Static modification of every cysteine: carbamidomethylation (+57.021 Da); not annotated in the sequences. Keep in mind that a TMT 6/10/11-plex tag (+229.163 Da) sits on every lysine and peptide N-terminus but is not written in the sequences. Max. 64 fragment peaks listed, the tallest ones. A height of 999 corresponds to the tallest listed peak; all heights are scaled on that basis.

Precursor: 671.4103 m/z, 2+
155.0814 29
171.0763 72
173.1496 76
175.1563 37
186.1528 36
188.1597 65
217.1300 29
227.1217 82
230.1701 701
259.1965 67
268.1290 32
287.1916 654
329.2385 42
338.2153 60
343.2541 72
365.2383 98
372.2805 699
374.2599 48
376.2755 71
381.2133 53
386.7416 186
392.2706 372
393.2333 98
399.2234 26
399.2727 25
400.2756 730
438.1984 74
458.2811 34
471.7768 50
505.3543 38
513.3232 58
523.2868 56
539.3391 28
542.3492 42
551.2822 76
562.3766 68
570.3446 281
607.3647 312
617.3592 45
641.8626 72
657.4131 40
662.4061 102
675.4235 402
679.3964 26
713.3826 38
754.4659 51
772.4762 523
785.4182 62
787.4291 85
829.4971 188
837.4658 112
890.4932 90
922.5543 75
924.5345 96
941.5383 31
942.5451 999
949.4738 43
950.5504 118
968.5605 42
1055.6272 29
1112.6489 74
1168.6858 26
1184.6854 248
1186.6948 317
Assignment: GLP[Oxidation]GPLGEK
P(correct): 70%
Other candidates: something unlisted (confidence 30%)
Precursor neutral mass: 1340.806 Da
Peak assignments:
- int(GP), 155.0814
- int(P[Oxidation]G), 171.0763
- cleaved tag, 230.1701
- a1, 259.1965
- int(P[Oxidation]GP), 268.1290
- b1, 287.1916
- y4^2+, 338.2153
- a2, 372.2805
- y1, 376.2755
- int(LP[Oxidation]GP), 381.2133
- y5^2+, 386.7416
- b2, 400.2756
- y7^2+, 471.7768
- b3, 513.3232
- a4, 542.3492
- b4, 570.3446
- y4-H2O, 657.4131
- parent-H2O^2+, 662.4061
- y4, 675.4235
- y5-H2O, 754.4659
- y5, 772.4762
- y6, 829.4971
- y7-H2O, 924.5345
- y7, 942.5451
- y8, 1055.6272

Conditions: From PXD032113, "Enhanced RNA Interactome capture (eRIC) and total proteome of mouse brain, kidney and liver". Sample from Mus musculus. Sample details: strain: C57BL/6J; genotype: wild type. Enzymatic digestion was performed using trypsin. MS used: Orbitrap Fusion Lumos.